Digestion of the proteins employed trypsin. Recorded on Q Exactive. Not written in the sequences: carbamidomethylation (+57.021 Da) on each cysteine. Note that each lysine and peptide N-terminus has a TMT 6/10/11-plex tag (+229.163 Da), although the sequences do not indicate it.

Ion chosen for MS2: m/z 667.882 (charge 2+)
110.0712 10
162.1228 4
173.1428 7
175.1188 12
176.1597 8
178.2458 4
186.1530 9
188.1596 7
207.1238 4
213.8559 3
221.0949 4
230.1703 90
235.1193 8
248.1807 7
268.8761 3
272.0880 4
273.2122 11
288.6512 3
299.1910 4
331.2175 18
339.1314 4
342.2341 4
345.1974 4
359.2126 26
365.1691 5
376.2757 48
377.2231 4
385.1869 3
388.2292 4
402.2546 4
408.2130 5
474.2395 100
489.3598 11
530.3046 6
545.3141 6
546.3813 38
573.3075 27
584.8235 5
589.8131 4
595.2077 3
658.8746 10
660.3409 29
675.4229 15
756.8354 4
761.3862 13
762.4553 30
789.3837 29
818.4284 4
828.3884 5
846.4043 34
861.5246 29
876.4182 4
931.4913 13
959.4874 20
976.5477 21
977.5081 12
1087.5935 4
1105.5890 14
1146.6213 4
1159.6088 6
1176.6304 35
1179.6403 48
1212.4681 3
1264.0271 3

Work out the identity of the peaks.
230.17 = whole tag; 331.22 = a1; 359.21 = b1; 376.28 = y1; 474.24 = b2; 489.36 = y2; 545.31 = a3; 546.38 = y3; 573.31 = b3; 658.87 = precursor-H2O++; 660.34 = b4; 675.42 = y4; 761.39 = a5; 762.46 = y5; 789.38 = b5; 828.39 = b6-H2O; 846.40 = b6; 861.52 = y6; 931.49 = a7; 959.49 = b7; 976.55 = y7

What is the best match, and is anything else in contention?
EDVSEGLK
Match probability: 99%
Next best: nothing close

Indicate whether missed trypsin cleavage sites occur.
Missed sites: 0.